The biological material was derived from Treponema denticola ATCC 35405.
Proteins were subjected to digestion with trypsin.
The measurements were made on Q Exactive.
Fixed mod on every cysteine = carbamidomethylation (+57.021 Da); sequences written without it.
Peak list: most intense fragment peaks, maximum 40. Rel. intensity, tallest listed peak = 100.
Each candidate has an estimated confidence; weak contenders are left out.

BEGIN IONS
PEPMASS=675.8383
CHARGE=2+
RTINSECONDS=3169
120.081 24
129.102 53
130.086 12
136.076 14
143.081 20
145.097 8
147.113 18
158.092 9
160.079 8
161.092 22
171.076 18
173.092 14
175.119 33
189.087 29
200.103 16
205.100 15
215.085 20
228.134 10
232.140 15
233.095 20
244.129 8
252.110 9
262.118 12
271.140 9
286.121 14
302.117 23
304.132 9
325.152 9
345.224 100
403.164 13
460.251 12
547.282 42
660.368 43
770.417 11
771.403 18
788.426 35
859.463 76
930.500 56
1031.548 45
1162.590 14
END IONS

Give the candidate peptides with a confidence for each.
STMTAAQISDLGR
Posterior probability: 0.99

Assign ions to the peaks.
int AA at 143.08, int TA-CO at 145.10, y1-NH3 at 158.09, a2 at 161.09, b2-H2O at 171.08, int TA at 173.09, y1 at 175.12, b2 at 189.09, int AQ at 200.10, int TM-CO at 205.10, int TM-H2O at 215.09, y2 at 232.14, int TM at 233.10, int TAA at 244.13, int AAQ at 271.14, int MTA-H2O at 286.12, b3-H2O at 302.12, int MTA at 304.13, y3 at 345.22, b4-H2O at 403.16, y4 at 460.25, y5 at 547.28, y6 at 660.37, y7-H2O at 770.42, y7-NH3 at 771.40, y7 at 788.43, y8 at 859.46, y9 at 930.50, y10 at 1031.55, y11 at 1162.59

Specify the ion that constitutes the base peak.
The ion at m/z 345.224 is y3, corresponding to the last 3 residues (LGR), charge 1+.

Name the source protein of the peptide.
Sporulation related repeat protein (TDE_1639, Q73M70), residues 35 to 47.

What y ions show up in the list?
y1, y2, y3, y4, y5, y6, y7, y8, y9, y10 and y11.

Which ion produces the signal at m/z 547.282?
The signal at m/z 547.282 corresponds to y5, namely the last 5 residues (SDLGR), charge 1+.